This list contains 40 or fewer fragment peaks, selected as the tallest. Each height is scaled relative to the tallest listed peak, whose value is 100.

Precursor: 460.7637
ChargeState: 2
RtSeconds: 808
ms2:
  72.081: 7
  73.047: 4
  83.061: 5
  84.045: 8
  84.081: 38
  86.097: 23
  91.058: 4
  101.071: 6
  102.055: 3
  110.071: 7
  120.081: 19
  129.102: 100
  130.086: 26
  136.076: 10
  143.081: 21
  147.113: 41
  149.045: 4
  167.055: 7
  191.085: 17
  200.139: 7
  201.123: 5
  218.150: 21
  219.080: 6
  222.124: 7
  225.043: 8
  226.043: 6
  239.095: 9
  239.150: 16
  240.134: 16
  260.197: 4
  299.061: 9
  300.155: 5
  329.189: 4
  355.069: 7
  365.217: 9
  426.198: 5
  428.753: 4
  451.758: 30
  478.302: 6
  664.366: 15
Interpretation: QKGELFAK
ID confidence: 0.95
Other candidates: none close
PTMs: none
Precursor error: +0.1 ppm
Explained intensity: 73%
Source protein: Uncharacterized protein (VSAL_I2431, B6EK61)
Taxon: Aliivibrio salmonicida
Observed mass: 919.513 Da
Order taken from the database: Q1-K2, G3-E4
Peak identities: 84.045 = E-H2O immonium; 84.081 = K-NH3 immonium; 86.097 = L/I immonium; 101.071 = a_1; 102.055 = E immonium; 120.081 = F immonium; 129.102 = y_1-H2O; 130.086 = y_1-NH3; 147.113 = y_1; 200.139 = y_2-H2O; 201.123 = y_2-NH3; 218.150 = y_2; 239.150 = b_2-H2O; 240.134 = b_2-NH3; 300.155 = internal GEL; 365.217 = y_3; 426.198 = b_4-NH3; 451.758 = parent-H2O^2; 478.302 = y_4; 664.366 = y_6

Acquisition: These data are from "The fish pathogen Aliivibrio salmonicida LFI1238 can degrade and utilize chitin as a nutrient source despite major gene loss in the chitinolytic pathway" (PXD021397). This sample is of Aliivibrio salmonicida LFI1238 origin. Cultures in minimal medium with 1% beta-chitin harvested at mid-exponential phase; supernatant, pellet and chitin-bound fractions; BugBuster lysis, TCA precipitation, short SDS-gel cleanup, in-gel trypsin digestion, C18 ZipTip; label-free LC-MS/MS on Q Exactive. The protease here was trypsin. Instrument: Q Exactive, HCD.